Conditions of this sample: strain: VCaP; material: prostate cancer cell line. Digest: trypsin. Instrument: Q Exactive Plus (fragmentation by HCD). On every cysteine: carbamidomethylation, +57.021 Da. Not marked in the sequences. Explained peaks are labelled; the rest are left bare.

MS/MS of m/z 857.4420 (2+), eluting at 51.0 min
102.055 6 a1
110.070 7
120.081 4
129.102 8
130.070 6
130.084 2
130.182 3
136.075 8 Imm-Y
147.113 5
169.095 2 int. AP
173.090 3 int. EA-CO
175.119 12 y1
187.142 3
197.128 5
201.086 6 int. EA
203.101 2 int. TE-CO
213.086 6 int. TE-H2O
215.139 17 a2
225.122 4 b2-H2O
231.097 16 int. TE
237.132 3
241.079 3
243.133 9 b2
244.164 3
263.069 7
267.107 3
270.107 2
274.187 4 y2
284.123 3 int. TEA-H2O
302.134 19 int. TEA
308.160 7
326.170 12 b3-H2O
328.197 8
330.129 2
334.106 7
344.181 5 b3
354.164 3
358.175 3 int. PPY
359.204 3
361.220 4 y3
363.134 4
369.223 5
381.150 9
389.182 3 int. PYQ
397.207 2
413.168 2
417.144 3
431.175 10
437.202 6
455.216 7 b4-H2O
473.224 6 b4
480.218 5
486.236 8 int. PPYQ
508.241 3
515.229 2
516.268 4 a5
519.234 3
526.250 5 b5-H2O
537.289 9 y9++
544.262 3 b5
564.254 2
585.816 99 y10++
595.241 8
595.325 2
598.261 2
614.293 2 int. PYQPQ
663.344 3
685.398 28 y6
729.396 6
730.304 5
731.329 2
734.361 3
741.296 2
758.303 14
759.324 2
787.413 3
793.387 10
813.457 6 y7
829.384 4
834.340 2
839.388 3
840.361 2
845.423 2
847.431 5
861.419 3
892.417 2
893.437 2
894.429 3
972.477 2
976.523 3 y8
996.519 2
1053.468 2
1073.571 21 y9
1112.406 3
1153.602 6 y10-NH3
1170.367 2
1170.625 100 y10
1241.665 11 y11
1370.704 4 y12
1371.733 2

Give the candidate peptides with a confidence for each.
EITEAPPYQPQVSVR (confidence 99%)

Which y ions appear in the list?
y1, y2, y3, y6, y7, y8, y9, y10, y11 and y12.

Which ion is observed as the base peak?
m/z 1170.625 is labelled y10, which refers to the last 10 residues (PPYQPQVSVR), charge 1+.

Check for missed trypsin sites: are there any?
It has none.